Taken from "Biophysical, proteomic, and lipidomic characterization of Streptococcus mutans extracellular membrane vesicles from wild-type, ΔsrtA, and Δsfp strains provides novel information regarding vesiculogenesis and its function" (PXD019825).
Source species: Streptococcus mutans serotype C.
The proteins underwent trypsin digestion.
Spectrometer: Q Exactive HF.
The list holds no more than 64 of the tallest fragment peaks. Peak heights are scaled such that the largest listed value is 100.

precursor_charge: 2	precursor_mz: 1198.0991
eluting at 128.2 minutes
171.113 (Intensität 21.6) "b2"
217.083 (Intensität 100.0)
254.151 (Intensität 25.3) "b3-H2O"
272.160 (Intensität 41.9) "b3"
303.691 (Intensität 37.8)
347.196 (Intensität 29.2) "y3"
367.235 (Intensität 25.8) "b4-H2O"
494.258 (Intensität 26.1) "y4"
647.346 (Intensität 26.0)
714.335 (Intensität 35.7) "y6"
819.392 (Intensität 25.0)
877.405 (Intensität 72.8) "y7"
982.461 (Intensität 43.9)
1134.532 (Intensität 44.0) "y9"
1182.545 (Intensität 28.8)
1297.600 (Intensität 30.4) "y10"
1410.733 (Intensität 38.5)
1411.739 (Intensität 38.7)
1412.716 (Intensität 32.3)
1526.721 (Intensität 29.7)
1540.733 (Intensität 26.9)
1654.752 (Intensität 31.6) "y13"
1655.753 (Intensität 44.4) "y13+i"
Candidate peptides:
1) GLTLADGIDEIYKEYGYFAEK - 90%
Mods: none; Calculated monoisotopic mass: 2394.1631 Da; Error: +8.6 ppm; Share of listed intensity explained: 50%; Cleavages seen: 9 of 20; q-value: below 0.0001; Species: Streptococcus mutans; Stretches of unproven order: G1-L2, L4-I8, D9-I11, K13-E14, G16-Y17, A19-K21